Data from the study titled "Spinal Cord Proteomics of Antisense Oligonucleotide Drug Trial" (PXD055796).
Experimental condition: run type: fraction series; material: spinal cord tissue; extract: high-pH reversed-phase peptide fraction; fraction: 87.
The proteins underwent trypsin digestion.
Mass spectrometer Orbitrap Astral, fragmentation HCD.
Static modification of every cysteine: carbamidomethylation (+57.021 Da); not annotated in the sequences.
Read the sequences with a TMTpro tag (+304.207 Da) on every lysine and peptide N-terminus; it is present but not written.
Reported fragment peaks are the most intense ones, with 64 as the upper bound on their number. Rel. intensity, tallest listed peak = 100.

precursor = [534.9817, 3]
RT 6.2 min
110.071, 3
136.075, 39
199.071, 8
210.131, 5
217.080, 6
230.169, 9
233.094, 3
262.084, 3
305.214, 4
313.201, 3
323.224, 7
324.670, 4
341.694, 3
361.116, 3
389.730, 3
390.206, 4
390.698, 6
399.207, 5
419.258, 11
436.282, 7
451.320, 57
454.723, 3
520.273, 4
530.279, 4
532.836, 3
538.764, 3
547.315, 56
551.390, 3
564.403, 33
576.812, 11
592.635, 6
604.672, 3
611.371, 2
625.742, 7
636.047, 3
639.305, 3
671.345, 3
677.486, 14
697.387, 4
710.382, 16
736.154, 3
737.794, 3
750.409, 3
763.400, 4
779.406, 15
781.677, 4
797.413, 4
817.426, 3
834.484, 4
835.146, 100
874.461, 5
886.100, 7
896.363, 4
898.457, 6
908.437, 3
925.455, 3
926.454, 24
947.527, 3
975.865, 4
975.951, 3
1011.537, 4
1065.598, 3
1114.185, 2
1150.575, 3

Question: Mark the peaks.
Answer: 451.320: y1+, 564.403: y2+, 677.486: y3+, 419.258: b1+, 547.315: b2+, 710.382: b3+, 797.413: b4+, 926.454: b5+, 779.406: b4-H2O+, 908.437: b5-H2O+, 898.457: a5+, 199.071: internal-SE-H2O, 217.080: internal-SE, 136.075: Imm-Y, 305.214: intact tag

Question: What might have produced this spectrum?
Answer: NQYSELLK (0.99)

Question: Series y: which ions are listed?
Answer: y1, y2 and y3.

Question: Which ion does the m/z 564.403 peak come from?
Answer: The peak at m/z 564.403 is the ion y2+, which here means the last 2 residues (LK), charge 1+.